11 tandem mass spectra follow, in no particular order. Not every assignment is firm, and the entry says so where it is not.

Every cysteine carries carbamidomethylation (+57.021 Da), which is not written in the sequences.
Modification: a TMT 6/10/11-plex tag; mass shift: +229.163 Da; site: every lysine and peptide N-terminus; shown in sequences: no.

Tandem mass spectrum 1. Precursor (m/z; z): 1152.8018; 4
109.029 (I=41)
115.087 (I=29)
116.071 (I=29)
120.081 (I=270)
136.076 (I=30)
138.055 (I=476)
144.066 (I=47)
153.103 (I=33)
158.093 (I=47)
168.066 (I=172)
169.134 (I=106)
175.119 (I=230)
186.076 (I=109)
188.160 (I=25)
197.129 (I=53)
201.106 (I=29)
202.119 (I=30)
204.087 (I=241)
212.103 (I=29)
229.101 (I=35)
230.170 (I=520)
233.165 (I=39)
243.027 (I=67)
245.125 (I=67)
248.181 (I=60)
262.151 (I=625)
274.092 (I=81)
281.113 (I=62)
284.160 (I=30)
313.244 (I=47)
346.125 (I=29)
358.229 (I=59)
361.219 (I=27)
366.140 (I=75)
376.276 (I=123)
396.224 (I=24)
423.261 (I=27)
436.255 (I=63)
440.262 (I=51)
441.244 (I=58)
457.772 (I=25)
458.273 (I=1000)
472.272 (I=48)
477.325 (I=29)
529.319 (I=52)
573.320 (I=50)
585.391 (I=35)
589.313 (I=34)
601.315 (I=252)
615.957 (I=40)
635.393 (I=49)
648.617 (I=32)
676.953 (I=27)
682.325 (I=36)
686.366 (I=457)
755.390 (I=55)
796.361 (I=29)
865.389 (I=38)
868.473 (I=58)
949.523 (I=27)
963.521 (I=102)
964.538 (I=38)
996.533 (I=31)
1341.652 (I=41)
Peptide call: unknown

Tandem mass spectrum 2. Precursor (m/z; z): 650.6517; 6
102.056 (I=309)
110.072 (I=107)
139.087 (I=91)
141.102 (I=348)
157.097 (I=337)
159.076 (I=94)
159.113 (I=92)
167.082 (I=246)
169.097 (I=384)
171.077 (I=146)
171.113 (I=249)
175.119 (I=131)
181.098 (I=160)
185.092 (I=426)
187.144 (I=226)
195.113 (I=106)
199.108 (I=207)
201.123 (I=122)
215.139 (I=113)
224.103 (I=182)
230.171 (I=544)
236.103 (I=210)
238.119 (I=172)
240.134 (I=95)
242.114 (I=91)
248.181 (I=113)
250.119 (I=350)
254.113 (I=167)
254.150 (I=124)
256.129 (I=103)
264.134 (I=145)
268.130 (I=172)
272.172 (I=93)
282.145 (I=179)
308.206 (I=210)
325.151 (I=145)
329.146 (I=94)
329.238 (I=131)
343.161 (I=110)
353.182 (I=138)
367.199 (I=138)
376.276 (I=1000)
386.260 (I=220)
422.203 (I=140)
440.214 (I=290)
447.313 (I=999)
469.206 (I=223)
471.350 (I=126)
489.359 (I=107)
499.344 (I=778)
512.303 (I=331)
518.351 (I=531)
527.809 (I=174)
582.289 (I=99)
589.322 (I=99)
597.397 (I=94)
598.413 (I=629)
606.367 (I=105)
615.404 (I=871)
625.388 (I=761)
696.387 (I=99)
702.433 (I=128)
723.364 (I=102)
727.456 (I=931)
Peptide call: unassigned

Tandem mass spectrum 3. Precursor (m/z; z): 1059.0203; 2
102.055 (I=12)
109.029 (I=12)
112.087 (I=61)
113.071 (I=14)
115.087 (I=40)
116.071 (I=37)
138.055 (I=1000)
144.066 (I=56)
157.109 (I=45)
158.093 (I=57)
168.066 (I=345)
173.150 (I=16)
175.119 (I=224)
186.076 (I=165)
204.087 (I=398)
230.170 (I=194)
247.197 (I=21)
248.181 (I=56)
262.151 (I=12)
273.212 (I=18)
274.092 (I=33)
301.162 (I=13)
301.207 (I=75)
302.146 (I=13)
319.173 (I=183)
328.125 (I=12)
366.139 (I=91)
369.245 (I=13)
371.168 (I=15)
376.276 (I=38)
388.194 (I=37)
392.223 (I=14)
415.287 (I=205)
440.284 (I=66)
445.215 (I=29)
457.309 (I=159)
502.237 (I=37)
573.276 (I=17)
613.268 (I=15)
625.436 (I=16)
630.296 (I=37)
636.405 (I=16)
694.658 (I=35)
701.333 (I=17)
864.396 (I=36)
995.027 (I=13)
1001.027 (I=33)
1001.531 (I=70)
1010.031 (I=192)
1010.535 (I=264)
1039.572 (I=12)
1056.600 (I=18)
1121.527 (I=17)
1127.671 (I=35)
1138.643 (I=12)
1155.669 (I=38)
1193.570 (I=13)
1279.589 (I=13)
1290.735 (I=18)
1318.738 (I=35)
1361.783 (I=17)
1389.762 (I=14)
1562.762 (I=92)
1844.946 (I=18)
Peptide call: ARPVSSAASVYAGAGGS[Phospho]GSR
Assignment confidence: 95%
Modifications: phosphorylation on S17; Monoisotopic mass: 2116.0265 Da; Protein: Keratin, type I cytoskeletal 18 (KRT18, P05783); Stretches of unproven order: P3-S9, G13-S17
Peaks accounted for:
imm(R-NH3)	112.087
y1-H2O	157.109
y1-NH3	158.093
y1	175.119
tag ion	230.170
y2	262.151
a1	273.212
y3-H2O	301.162
b1	301.207
y3-NH3	302.146
y3	319.173
y4-H3PO4	388.194
b2-NH3	440.284
y5-H3PO4	445.215
b2	457.309
y6-H3PO4	502.237
y7-H3PO4	573.276
y8-H3PO4	630.296
b4-NH3	636.405
y9-H3PO4	701.333
y10-H3PO4	864.396
p-H3PO4²⁺	1010.031
p-H3PO4²⁺ 13C	1010.535
b9-NH3	1039.572
b9	1056.600
y13-H3PO4	1121.527
a10	1127.671
b10-NH3	1138.643
b10	1155.669
a11	1290.735
b11	1318.738
a12	1361.783
b12	1389.762
y18-H3PO4	1562.762
b19-H3PO4	1844.946

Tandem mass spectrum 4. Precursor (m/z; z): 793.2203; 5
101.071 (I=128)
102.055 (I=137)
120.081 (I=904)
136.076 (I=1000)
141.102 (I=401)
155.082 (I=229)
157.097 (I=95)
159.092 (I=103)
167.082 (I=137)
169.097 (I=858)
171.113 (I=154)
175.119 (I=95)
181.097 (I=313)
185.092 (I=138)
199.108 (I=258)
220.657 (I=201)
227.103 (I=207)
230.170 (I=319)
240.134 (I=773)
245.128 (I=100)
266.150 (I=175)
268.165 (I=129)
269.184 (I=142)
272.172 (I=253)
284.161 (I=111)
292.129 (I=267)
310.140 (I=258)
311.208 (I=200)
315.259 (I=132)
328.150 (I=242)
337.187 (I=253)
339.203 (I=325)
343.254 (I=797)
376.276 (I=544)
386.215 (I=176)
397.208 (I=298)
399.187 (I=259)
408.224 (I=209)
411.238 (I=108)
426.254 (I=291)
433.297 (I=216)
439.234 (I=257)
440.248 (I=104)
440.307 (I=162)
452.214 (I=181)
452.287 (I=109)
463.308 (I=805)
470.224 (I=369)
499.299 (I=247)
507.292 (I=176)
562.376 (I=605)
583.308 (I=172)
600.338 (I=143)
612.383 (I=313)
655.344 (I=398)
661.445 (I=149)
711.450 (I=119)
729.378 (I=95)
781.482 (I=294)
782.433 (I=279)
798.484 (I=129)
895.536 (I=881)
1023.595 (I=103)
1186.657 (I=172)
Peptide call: no peptide assigned

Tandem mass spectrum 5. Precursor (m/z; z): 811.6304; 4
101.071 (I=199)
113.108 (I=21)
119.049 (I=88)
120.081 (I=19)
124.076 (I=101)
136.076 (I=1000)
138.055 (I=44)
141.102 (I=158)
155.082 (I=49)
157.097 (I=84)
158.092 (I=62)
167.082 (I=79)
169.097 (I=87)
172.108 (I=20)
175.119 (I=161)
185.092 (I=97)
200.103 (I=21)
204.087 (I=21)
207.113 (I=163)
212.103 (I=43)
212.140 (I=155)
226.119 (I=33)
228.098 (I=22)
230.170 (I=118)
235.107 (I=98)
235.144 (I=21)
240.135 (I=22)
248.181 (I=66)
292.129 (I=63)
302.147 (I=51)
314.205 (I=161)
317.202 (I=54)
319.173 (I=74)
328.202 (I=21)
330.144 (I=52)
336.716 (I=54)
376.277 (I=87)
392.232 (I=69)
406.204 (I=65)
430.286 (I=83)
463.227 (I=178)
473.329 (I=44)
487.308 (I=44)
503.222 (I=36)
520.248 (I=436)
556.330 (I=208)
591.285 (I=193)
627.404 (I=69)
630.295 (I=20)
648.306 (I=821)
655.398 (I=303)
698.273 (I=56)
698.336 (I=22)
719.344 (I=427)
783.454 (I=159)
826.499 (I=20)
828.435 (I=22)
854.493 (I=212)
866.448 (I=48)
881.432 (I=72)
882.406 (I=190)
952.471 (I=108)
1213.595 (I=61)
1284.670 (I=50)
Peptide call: SLGS[Phospho]VQAPSYGARPVSSAAS[Phospho]VYAGAGGSGSR
Assignment confidence: 30%
Other contenders: SLGS[Phospho]VQAPSYGARPVSS[Phospho]AASVYAGAGGSGSR 25%; SLGS[Phospho]VQAPSYGARPVS[Phospho]SAASVYAGAGGSGSR 20%; SLGS[Phospho]VQAPS[Phospho]YGARPVSSAASVYAGAGGSGSR 15%
Protein: Keratin, type I cytoskeletal 18 (KRT18, P05783)
Peaks accounted for, taking the likeliest candidate:
imm(Q)	101.071
imm(Y)	136.076
int. AP-CO	141.102
int. PS-CO	157.097
y1-NH3	158.092
int. PS-H2O	167.082
int. AP	169.097
int. QA-CO	172.108
y1	175.119
int. PS	185.092
int. QA	200.103
int. YA-CO	207.113
tag ion	230.170
int. YA	235.107
int. YGA	292.129
y3-NH3	302.147
b1	317.202
y3	319.173
y4	406.204
b2	430.286
y5	463.227
b3	487.308
y6-NH3	503.222
y6	520.248
b4-H3PO4	556.330
y7	591.285
y8-H2O	630.295
y8	648.306
b5-H3PO4	655.398
y9	719.344
b6-H3PO4	783.454
b7-H3PO4	854.493
b6	881.432
y10	882.406
b7	952.471

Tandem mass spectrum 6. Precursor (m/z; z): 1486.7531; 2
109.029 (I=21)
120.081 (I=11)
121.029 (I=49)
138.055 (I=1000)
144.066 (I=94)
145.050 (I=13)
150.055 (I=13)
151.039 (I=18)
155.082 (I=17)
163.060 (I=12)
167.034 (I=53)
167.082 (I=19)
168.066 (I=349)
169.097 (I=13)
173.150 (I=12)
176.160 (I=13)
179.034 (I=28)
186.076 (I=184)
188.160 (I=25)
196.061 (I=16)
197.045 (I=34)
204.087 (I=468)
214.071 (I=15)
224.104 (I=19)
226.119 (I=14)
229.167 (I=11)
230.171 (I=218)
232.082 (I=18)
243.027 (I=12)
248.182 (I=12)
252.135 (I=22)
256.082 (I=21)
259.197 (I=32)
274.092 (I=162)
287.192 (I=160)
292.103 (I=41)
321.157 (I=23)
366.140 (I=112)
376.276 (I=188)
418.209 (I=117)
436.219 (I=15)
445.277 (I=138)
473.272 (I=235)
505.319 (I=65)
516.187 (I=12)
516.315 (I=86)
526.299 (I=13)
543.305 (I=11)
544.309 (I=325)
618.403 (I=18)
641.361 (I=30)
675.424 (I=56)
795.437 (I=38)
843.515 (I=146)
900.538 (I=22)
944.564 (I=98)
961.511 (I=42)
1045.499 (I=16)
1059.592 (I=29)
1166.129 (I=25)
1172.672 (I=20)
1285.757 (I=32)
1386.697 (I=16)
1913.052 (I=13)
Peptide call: GWAPPGPS[Phospho]PSSGALDLLDTPAGLEK at M+1
Assignment confidence: 85%
Other contenders: other 15%
Modifications: phosphorylation on S8; Monoisotopic mass: 2970.5145 Da; Protein: Zinc finger MYM-type protein 3 (ZMYM3, Q14202); Stretches of unproven order: P5-G6, P7-S8, P9-D15, P20-A21
Peaks accounted for:
int. PAG	226.119
tag ion	230.171
int. PPG	252.135
a1	259.197
b1	287.192
y1	376.276
a2	445.277
b2	473.272
y2	505.319
int. PPGPS[Phospho]	516.187
a3	516.315
b3-H2O	526.299
b3	544.309
y3	618.403
b4	641.361
y4	675.424
b6	795.437
y6	843.515
y7	944.564
b8-H3PO4	961.511
y8	1059.592
y9	1172.672
y10	1285.757
y17	1913.052

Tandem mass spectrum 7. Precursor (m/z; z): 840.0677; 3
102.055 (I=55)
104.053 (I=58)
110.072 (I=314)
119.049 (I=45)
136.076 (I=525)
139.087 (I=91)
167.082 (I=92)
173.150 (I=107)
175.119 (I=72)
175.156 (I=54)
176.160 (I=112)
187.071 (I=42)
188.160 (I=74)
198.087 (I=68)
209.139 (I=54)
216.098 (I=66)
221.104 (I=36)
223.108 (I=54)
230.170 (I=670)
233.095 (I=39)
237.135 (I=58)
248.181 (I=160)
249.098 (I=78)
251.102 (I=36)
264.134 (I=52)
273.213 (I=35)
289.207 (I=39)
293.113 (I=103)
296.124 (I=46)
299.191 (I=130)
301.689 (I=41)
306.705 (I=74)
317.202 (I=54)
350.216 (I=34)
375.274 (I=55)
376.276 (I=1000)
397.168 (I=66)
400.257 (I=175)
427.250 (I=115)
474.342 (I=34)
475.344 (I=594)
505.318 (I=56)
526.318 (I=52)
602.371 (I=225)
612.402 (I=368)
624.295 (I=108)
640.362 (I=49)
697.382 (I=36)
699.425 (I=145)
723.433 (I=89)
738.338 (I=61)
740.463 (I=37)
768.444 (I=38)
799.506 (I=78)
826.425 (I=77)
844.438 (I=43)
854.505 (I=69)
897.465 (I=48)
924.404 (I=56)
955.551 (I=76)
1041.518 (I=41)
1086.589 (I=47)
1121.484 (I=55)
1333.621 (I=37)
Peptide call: S[Phospho]QVNGEAGSYEMTNQHVK at M+1
Assignment confidence: 99%
Modifications: phosphorylation on S1; Monoisotopic mass: 2516.1772 Da; Protein: CTD small phosphatase-like protein 2 (CTDSPL2, Q05D32); Stretches of unproven order: Q2-V3, G5-E6, A7-E11
Peaks accounted for:
imm(E)	102.055
imm(M)	104.053
imm(H)	110.072
imm(Y)	136.076
int. GE	187.071
int. TN-H2O	198.087
int. HV-CO	209.139
int. TN	216.098
int. SY-CO	223.108
tag ion	230.170
int. MT	233.095
int. HV	237.135
int. SY	251.102
int. YE	293.113
y3²⁺	306.705
y1	376.276
b1	397.168
b2-H3PO4	427.250
y2	475.344
b3-H3PO4	526.318
y3	612.402
b3	624.295
b4-H3PO4	640.362
b5-H3PO4	697.382
y4-NH3	723.433
b4	738.338
y4	740.463
b6-H3PO4	826.425
y5	854.505
b7-H3PO4	897.465
b6	924.404
y6	955.551
b9-H3PO4	1041.518
y7	1086.589
b9-H2O	1121.484
b11-H3PO4	1333.621

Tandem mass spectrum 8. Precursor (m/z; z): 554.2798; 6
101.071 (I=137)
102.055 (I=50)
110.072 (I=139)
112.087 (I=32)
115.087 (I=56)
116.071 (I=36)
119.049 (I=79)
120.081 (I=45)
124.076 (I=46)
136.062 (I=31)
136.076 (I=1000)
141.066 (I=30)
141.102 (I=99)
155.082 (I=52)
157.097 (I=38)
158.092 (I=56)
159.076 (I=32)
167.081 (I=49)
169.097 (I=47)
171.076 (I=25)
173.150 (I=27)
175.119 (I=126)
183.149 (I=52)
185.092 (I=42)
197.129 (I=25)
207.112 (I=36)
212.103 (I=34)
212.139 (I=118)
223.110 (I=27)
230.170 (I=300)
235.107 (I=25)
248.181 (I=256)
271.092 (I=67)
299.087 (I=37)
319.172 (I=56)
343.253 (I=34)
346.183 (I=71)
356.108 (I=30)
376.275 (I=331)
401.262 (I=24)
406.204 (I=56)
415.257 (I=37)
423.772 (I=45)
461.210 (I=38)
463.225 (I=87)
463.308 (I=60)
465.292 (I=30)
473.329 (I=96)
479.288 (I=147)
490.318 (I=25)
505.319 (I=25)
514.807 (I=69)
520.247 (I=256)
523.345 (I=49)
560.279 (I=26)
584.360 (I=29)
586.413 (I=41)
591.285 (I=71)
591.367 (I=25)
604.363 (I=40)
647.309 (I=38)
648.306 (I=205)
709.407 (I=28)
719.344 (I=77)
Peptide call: no confident match

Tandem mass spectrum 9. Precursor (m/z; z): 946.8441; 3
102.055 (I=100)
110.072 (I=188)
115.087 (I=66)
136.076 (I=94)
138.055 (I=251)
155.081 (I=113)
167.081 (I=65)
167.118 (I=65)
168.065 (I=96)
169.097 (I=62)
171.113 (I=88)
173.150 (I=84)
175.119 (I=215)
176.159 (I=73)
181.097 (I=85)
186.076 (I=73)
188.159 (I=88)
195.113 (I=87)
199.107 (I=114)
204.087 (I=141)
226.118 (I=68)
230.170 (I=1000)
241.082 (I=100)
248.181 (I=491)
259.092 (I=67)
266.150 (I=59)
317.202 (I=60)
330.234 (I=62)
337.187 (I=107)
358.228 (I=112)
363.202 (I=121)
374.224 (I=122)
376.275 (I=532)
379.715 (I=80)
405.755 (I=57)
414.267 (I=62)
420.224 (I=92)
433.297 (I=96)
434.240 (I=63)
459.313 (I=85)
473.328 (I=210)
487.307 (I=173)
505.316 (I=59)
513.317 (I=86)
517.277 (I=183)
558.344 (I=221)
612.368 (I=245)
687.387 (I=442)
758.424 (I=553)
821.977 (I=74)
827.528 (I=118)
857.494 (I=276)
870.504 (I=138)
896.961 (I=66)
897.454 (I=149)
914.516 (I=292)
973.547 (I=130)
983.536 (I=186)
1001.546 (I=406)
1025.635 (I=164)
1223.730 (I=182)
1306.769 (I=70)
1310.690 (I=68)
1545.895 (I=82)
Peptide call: GSLAEAVGSPPPAAT[Phospho]PTPTPPTRK
Assignment confidence: 98%
Modifications: phosphorylation on T15; Monoisotopic mass: 2837.5094 Da; Protein: Epsin-1 (EPN1, Q9Y6I3); Stretches of unproven order: G1-S2, P10-T15, P16-T17, P18-T19, P20-R23
Peaks accounted for:
imm(E)	102.055
int. PP-CO	167.118
int. PA	169.097
int. AV	171.113
int. PT-H2O	181.097
int. PP	195.113
int. PT	199.107
tag ion	230.170
int. PPA	266.150
int. PPAA	337.187
int. PPPA	363.202
b2	374.224
y1	376.275
y5-NH3²⁺	405.755
y5²⁺	414.267
int. PPPAA	434.240
a3	459.313
b3	487.307
y7²⁺	513.317
b4	558.344
y9²⁺	612.368
b5	687.387
b6	758.424
y14-H3PO4²⁺	821.977
y5	827.528
b7	857.494
y15-H3PO4²⁺	870.504
b8	914.516
a9	973.547
b9-H2O	983.536
b9	1001.546
y7	1025.635
y9	1223.730
y10-H3PO4	1306.769
y13-H3PO4	1545.895

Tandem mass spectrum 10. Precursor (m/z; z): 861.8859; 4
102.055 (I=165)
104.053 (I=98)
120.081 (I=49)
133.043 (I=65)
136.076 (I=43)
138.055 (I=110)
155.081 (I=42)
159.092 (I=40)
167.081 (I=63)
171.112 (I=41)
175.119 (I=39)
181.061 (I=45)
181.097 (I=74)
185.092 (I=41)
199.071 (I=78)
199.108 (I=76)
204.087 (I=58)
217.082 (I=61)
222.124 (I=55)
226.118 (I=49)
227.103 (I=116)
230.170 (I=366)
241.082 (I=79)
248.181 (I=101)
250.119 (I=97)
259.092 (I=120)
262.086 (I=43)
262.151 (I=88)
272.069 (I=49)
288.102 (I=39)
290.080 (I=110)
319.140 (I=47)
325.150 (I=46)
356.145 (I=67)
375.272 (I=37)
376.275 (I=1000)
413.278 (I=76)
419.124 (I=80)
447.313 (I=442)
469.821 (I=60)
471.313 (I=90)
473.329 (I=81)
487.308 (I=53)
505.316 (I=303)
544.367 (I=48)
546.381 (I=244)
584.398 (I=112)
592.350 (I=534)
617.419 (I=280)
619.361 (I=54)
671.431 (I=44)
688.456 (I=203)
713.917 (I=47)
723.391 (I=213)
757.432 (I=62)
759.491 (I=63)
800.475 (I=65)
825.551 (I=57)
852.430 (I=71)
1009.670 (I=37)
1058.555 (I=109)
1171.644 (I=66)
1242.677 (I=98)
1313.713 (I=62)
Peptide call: none found

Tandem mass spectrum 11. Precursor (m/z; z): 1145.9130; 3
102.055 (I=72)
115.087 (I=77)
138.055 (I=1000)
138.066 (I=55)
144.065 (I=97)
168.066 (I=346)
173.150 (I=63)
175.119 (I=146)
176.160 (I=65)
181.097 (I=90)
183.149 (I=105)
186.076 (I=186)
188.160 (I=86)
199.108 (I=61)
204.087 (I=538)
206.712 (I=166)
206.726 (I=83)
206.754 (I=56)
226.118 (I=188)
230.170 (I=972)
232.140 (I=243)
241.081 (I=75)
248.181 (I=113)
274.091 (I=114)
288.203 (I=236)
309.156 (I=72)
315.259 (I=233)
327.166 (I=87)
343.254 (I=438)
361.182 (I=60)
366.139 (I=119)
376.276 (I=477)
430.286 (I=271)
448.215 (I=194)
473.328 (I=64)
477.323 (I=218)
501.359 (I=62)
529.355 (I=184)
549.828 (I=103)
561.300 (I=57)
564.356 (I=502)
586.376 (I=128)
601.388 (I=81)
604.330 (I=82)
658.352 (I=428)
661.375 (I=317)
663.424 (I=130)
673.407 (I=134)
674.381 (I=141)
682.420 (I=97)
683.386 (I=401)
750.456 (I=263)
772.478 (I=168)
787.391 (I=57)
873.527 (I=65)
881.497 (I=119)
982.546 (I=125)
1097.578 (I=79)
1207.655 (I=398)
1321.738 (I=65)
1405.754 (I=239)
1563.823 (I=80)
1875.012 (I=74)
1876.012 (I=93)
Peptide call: LSVGSVTS[Phospho]RPST[Phospho]PTLGTPTPQTMSVSTK
Assignment confidence: 55%
Other contenders: LSVGSVTS[Phospho]RPS[Phospho]TPTLGTPTPQTMSVSTK 20%; LSVGSVTSRPS[Phospho]T[Phospho]PTLGTPTPQTMSVSTK 5%; other 20%
Peaks accounted for, taking the likeliest candidate:
tag ion	230.170
int. TPQ-H2O	309.156
a1	315.259
int. TPQ	327.166
b1	343.254
y1	376.276
b2	430.286
y2	477.323
a3	501.359
b3	529.355
b9-H3PO4²⁺	549.828
y3	564.356
b4	586.376
y9²⁺	604.330
y4	663.424
b5	673.407
y5	750.456
b6	772.478
b7	873.527
y6	881.497
y7	982.546
y9	1207.655
y11	1405.754
y13	1563.823
y16	1875.012
y16 13C	1876.012

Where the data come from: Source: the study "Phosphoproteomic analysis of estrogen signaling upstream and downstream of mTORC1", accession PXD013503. Taxon: Homo sapiens. The mass spectrometer was Q Exactive.